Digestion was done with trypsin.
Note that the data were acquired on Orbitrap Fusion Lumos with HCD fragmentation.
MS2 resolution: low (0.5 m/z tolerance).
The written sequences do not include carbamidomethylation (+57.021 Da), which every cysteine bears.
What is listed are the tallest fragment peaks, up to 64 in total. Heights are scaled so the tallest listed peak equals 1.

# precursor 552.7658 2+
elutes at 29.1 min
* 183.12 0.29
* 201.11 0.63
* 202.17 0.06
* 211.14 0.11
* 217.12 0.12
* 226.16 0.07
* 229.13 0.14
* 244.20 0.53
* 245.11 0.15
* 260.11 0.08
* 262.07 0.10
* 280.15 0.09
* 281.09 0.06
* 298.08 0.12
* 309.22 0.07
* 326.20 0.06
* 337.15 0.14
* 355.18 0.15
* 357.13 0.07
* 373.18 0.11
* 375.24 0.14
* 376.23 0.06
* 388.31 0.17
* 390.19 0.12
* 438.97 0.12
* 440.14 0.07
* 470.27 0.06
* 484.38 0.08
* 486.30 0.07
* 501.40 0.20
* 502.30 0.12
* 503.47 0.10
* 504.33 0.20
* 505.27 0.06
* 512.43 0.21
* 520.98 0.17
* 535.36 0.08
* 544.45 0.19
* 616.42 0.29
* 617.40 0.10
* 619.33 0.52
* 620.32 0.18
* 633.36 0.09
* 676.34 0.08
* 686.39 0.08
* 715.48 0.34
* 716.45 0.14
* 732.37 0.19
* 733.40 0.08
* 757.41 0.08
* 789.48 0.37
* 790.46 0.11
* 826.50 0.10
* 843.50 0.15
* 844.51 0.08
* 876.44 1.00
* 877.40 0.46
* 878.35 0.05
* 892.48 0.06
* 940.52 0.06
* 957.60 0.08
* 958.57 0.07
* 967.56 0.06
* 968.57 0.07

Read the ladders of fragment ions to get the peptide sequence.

Precursor (2+) at m/z 552.7658: neutral mass 1103.517 Da.

For the y series, read from the C-terminus and start from water plus a proton (19.018):
y2 244.20: +225.18 = a gap, perhaps K/Q + P
y3 375.24: +131.04 = M
y4 504.33: +129.09 = E
y5 619.33: +115.00 = D
y6 732.37: +113.04 = L/I
y7 789.48: +57.11 = G
y8 876.44: +86.96 = S
MH+ - last y ion: 228.08 = a gap, perhaps D + L/I, or E + V, or M + P, or N + N

b series, read from the N-terminus, beginning at a proton (1.007):
b2 229.13: +228.12 = a gap, perhaps D + L/I, or E + V, or M + P, or N + N
b4 373.18: +144.05 = a gap, perhaps G + S

So far the sequence reads [gap 228.12]SGLDEM[gap 225.18], with masses in place of the unread parts. Mass does not tell L from I, so L stands for either.

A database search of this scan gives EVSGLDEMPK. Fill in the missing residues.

228.12 Da is EV, whose residues add up to 228.111.
225.18 Da is PK, whose residues add up to 225.148.
Its calculated mass is 1103.517 Da, and the precursor gives 1103.517.

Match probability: 99%
Interpreted peaks:
876.44 y8+
201.11 a2+
244.20 y2+
619.33 y5+
877.40 y8+ iso1
789.48 y7+
504.33 y4+
732.37 y6+
620.32 y5+ iso1
355.18 b4-H2O+
229.13 b2+
375.24 y3+
298.08 b3-H2O+
438.97 y8++
790.46 y7+ iso1
211.14 b2-H2O+
373.18 b4+
733.40 y6+ iso1
957.60 y9-H2O+
226.16 y2-H2O+
357.13 y3-H2O+
940.52 b9-H2O+
505.27 y4+ iso1